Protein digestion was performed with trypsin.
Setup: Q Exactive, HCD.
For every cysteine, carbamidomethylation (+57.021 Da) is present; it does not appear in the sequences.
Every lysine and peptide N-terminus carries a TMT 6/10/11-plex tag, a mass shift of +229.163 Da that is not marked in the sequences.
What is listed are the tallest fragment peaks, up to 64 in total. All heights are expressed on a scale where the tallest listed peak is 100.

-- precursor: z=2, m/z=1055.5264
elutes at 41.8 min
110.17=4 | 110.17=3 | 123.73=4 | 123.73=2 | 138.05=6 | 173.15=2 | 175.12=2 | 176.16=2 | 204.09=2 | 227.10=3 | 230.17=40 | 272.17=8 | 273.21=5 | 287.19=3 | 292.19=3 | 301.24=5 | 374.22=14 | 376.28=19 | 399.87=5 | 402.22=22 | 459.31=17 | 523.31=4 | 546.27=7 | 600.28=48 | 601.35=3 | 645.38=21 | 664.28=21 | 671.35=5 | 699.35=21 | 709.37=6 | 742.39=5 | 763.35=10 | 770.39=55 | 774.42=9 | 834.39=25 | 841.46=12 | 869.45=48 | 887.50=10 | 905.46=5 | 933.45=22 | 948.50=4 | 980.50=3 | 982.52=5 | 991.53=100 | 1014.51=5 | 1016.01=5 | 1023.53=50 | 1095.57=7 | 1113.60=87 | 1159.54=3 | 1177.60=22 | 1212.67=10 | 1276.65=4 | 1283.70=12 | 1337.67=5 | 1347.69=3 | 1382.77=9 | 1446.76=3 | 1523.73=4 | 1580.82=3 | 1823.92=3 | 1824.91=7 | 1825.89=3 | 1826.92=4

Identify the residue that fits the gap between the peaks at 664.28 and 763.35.
With a residue mass of 99.07, valine (V) matches the gap of 99.07.

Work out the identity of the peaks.
230.17: tag ion | 287.19: b1 | 374.22: a2 | 376.28: y1 | 402.22: b2 | 459.31: y2-64 | 523.31: y2 | 600.28: b4-64 | 645.38: y4-64 | 664.28: b4 | 699.35: b5-64 | 709.37: y4 | 763.35: b5 | 770.39: b6-64 | 774.42: y5-64 | 834.39: b6 | 869.45: b7-64 | 887.50: y6-64 | 905.46: a7 | 933.45: b7 | 1023.53: prec-64(2+) | 1113.60: y8-64 | 1159.54: b9 | 1177.60: y8 | 1212.67: y9-64 | 1276.65: y9 | 1283.70: y10-64 | 1337.67: b11-64 | 1347.69: y10 | 1382.77: y11-64 | 1446.76: y11

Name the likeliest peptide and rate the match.
GDM(ox)DVAVPEIEGEM(ox)K (confidence 0.99)

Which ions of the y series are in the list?
y1, y2, y4, y8, y9, y10 and y11.

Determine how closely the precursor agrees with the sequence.
Against the calculated m/z of 1055.5261, the error is +0.3 ppm.